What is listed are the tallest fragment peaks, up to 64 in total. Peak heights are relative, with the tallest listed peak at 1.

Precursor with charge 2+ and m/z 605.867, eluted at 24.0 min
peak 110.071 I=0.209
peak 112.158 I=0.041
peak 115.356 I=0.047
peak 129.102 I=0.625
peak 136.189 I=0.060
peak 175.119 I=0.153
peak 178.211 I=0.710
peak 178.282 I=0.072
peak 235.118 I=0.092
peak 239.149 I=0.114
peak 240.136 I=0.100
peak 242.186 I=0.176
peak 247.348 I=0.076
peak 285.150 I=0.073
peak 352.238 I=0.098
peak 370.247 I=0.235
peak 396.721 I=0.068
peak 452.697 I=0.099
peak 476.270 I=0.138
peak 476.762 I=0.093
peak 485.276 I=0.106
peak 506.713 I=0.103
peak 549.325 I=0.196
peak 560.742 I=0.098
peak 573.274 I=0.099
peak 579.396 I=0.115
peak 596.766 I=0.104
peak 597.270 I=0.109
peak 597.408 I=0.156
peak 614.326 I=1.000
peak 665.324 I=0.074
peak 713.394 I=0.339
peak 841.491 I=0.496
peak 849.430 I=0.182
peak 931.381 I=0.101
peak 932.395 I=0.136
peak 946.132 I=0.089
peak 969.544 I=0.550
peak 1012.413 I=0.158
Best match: LKQKVPVNER (prob. 99%)
Calculated monoisotopic mass: 1209.7194 Da
Explained intensity: 51%
Backbone bonds with an ion: 6 of 9
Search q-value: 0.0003
Neutral mass: 1209.719 Da
Order not shown by the fragments: P6-E9
Fragment ions:
peak 110.071 I=0.209 ?
peak 112.158 I=0.041 ?
peak 115.356 I=0.047 ?
peak 129.102 I=0.625 ?
peak 136.189 I=0.060 ?
peak 175.119 I=0.153 y1
peak 178.211 I=0.710 ?
peak 178.282 I=0.072 ?
peak 235.118 I=0.092 ?
peak 239.149 I=0.114 ?
peak 240.136 I=0.100 ?
peak 242.186 I=0.176 b2
peak 247.348 I=0.076 ?
peak 285.150 I=0.073 ?
peak 352.238 I=0.098 b3-H2O
peak 370.247 I=0.235 b3
peak 396.721 I=0.068 ?
peak 452.697 I=0.099 ?
peak 476.270 I=0.138 y8-H2O++
peak 476.762 I=0.093 y8-NH3++
peak 485.276 I=0.106 y8++
peak 506.713 I=0.103 ?
peak 549.325 I=0.196 y9++
peak 560.742 I=0.098 ?
peak 573.274 I=0.099 ?
peak 579.396 I=0.115 b5-H2O
peak 596.766 I=0.104 ?
peak 597.270 I=0.109 ?
peak 597.408 I=0.156 b5
peak 614.326 I=1.000 y5
peak 665.324 I=0.074 ?
peak 713.394 I=0.339 y6
peak 841.491 I=0.496 y7
peak 849.430 I=0.182 ?
peak 931.381 I=0.101 ?
peak 932.395 I=0.136 ?
peak 946.132 I=0.089 ?
peak 969.544 I=0.550 y8
peak 1012.413 I=0.158 ?

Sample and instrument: The specimen is from Macaca mulatta. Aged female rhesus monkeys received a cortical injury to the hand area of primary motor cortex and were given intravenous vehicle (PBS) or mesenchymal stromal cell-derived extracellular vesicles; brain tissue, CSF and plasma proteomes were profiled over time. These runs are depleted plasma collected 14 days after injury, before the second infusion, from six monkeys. Conditions of this sample: material: depleted plasma; health: cortical injury of primary motor cortex; time: 14 days after injury (before second infusion). Digest: trypsin. Instrument and fragmentation method: Orbitrap Fusion Lumos, HCD.